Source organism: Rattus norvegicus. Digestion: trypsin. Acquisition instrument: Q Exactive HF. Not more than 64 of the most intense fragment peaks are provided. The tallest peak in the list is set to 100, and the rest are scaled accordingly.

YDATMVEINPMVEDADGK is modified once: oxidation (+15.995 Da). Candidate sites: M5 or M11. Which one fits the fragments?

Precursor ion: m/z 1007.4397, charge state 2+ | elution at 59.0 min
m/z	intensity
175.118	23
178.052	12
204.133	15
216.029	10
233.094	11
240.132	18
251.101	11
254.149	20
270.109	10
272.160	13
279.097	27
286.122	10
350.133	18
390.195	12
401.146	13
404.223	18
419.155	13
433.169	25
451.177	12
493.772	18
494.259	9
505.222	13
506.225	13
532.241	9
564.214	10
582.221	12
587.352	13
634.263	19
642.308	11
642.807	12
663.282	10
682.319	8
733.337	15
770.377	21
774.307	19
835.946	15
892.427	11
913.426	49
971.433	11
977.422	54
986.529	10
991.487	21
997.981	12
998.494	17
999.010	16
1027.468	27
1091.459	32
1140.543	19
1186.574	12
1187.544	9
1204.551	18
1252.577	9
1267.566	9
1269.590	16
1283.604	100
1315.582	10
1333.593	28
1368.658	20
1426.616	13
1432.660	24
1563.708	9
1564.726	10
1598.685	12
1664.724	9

YDATMVEINPM[Oxidation]VEDADGK, modified at M11. When tested against y9 at 977.422, y10 at 1091.459 and y12 at 1333.593, the placement at M11 holds and the placement at M5 does not.

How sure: 99%
Peak labels: 204.133 y2, 251.101 a2, 279.097 b2, 350.133 b3, 390.195 y4, 419.155 internal-DATM, 433.169 b4-H2O, 451.177 b4, 505.222 y5, 564.214 b5-H2O, 582.221 b5, 634.263 y6, 663.282 b6-H2O, 733.337 y7, 913.426 y9-CH4SO, 977.422 y9, 1027.468 y10-CH4SO, 1091.459 y10, 1140.543 y11-CH4SO, 1204.551 y11, 1269.590 y12-CH4SO, 1315.582 y12-H2O, 1333.593 y12, 1368.658 y13-CH4SO, 1432.660 y13, 1563.708 y14, 1664.724 y15